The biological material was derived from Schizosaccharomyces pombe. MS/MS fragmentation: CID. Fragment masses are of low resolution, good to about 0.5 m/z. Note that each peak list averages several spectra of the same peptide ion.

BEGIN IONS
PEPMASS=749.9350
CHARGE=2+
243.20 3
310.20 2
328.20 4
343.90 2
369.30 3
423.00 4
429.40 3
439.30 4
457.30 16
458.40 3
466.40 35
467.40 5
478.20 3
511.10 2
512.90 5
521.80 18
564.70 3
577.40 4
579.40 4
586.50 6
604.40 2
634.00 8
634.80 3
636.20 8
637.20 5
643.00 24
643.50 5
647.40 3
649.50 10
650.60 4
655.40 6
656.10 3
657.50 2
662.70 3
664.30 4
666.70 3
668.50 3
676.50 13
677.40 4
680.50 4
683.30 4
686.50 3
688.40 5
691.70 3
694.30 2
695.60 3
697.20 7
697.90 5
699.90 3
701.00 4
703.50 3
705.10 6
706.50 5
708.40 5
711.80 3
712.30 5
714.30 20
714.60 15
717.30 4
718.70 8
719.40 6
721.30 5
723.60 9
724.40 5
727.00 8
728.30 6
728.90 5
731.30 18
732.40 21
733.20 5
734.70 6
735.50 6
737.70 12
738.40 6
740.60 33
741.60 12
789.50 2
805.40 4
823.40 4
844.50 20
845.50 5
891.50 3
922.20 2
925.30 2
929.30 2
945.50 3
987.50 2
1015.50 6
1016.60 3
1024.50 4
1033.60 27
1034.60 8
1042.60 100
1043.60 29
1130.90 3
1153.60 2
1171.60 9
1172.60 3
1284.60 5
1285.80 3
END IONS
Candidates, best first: {"TILEPTPAPLPPPR": "almost certain, 99%"}
Modified residues: none
Chemical formula: C70H115N17O19
Theoretical neutral mass: 1497.8555 Da
Explained intensity: 51%
From protein: AP-1 complex subunit gamma-1 (apl4, Q9UU81)
Location: 613-626
Stretches of unproven order: T1-I2, P7-A8, P12-R14
Ion assignments:
- 1042.60: y10
- 466.40: y4
- 740.60: prec-18^2
- 1043.60: y10 iso1
- 1033.60: b10
- 643.00: y12^2
- 844.50: y8
- 521.80: y10^2
- 457.30: b4
- 676.50: y6
- 1171.60: y11
- 1034.60: b10 iso1
- 1015.50: b10-18
- 655.40: b6
- 467.40: y4 iso1
- 845.50: y8 iso1
- 823.40: b8
- 677.40: y6 iso1
- 439.30: b4-18
- 328.20: b3
- 805.40: b8-18
- 579.40: y5
- 369.30: y3
- 458.40: b4 iso1
- 1172.60: y11 iso1
- 945.50: y9
- 1016.60: b10-18 iso1
- 310.20: b3-18
- 1153.60: y11-18